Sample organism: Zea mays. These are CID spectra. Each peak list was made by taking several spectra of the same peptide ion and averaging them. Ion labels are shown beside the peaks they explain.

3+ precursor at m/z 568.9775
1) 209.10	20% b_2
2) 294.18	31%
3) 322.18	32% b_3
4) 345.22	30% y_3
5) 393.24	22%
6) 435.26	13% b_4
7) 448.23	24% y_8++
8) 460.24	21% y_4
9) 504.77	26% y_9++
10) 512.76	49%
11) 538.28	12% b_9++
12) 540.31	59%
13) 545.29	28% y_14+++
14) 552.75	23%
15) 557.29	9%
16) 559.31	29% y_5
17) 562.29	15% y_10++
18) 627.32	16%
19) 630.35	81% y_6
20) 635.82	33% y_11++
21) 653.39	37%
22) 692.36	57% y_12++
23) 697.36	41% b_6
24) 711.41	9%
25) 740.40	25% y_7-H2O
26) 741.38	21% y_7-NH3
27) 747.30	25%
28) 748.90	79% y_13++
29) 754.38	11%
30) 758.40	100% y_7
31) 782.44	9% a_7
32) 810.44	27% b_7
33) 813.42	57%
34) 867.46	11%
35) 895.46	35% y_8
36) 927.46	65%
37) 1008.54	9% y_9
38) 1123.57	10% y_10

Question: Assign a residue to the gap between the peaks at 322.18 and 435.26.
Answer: The separation is 113.08, consistent with leucine or isoleucine (L/I) at residue mass 113.08.

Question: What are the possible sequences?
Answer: AHLLFDLHQAVDGLR
ID confidence: 0.99